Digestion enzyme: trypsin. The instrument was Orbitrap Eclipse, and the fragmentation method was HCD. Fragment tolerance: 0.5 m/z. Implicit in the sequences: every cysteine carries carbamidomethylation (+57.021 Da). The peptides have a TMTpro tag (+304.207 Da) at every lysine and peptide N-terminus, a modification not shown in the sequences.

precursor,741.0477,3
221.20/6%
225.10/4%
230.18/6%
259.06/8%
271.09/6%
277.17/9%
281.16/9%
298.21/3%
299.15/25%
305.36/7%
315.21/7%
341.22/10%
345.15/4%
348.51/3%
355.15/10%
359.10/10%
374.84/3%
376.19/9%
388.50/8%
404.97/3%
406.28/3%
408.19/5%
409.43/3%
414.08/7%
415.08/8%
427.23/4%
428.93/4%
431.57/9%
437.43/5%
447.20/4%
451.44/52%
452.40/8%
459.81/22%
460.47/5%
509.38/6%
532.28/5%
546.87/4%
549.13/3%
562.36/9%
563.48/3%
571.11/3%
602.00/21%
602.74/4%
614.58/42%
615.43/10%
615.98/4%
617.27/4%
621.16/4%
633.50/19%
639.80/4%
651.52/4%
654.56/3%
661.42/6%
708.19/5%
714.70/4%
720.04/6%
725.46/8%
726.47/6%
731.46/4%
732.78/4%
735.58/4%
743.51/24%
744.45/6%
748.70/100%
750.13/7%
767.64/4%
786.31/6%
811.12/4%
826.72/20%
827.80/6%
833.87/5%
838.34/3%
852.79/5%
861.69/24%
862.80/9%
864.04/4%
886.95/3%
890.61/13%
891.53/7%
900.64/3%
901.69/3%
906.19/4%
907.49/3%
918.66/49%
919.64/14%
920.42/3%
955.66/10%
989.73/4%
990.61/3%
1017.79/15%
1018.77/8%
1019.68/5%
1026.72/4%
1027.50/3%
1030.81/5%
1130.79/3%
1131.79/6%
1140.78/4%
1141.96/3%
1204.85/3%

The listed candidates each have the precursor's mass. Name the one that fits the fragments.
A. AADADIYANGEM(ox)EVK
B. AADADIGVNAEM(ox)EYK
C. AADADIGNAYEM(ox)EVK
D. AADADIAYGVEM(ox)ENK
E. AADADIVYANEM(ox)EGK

B
Matched b and y fragment ions: 11 for A, 16 for B, 11 for C, 8 for D and 8 for E.

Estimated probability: 99%
What each peak is: y1 = 451.44 | y2 = 614.58 | y3 = 743.51 | y4 = 890.61 | y7 = 1204.85 | b1 = 376.19 | b3 = 562.36 | b4 = 633.50 | b5 = 748.70 | b6 = 861.69 | b6^2 = 431.57 | b7 = 918.66 | b7^2 = 459.81 | b8 = 1017.79 | b9 = 1131.79 | b10^2 = 602.00 | y3-H2O = 725.46 | y1 isotope = 452.40 | b3 isotope = 563.48 | y2 isotope = 615.43 | y3 isotope = 744.45 | b6 isotope = 862.80 | y4 isotope = 891.53 | b7 isotope = 919.64 | b8 isotope = 1018.77